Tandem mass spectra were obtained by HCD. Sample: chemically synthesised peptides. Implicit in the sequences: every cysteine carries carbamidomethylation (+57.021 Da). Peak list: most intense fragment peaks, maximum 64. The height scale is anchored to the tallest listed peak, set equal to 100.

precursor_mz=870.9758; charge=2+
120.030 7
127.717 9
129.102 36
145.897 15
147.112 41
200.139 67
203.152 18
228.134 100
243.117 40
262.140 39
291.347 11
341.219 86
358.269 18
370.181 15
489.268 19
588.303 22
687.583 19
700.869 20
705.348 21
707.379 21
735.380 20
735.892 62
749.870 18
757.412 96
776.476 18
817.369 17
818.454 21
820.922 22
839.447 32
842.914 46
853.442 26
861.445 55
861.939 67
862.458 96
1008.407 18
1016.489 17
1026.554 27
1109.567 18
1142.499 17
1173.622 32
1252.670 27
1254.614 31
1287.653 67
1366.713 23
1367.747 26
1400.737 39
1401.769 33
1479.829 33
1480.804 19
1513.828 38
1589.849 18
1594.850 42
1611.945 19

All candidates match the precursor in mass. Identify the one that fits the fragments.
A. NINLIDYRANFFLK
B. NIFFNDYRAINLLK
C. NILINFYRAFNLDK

C
Ion types: b and y; matched: 6 for A, 6 for B and 17 for C.

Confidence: 99%
Annotated peaks: 147.112 y(1) | 262.140 y(2) | 489.268 y(4) | 707.379 y(6) | 1026.554 y(8) | 1173.622 y(9) | 1287.653 y(10) | 1400.737 y(11) | 700.869 y(11) 2+ | 1513.828 y(12) | 757.412 y(12) 2+ | 228.134 b(2) | 341.219 b(3) | 1252.670 b(10) | 1366.713 b(11) | 1479.829 b(12) | 1594.850 b(13) | 129.102 y(1)-H2O | 861.445 b(7)-NH3 | 200.139 a(2) | 862.458 parent-NH3 2+